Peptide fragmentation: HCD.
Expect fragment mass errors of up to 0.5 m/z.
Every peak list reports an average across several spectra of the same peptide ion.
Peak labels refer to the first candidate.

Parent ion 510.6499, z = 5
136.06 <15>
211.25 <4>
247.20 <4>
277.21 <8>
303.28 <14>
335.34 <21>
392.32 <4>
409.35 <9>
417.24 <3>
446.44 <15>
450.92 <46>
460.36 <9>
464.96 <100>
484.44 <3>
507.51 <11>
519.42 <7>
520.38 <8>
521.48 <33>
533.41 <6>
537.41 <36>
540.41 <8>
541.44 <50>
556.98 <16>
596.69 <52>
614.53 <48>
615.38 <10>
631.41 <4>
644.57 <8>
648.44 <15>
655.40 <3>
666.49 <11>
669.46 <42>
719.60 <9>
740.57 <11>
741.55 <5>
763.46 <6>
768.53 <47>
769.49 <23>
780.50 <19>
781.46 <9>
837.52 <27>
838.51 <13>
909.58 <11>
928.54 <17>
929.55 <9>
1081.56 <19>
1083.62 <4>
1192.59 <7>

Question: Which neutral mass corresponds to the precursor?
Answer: 2548.213 Da, found by subtracting 1.00728 from the m/z and multiplying the difference by 5.

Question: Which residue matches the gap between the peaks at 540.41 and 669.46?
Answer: A residue mass of 129.04, that of glutamate (E), matches the observed gap of 129.05.

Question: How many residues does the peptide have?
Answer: Its length is 21 residues.

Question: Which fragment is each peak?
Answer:
303.28: y2 +RK
537.41: y4 +AY
780.50: y6 +DQ
909.58: y7 +E
1081.56: y9 +GD
719.60: y12^2 +DLQ
540.41: b4
669.46: b5 +E
335.34: b5^2
768.53: b6 +V
928.54: b7 +C[Carbamidomethyl]
464.96: b7^2
521.48: b8^2 +L
556.98: b9^2 +A
614.53: b10^2 +D
519.42: y4-H2O
520.38: y4-NH3
648.44: y5-NH3
1192.59: y10-NH3
277.21: b2-NH3
740.57: a6
541.44: y9^2 or y14^3
507.51: p-H2O^5
136.06: immonium Y
769.49: b6 M+1
781.46: y6 M+1
929.55: b7 M+1

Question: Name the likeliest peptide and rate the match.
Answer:
1. HRVFEVC[Carbamidomethyl]LADLQGDEDQAYRK 0.99

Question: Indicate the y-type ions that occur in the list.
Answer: y2, y4, y6, y7, y9 and y12.

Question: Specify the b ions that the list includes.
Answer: b4, b5, b6, b7, b8, b9 and b10.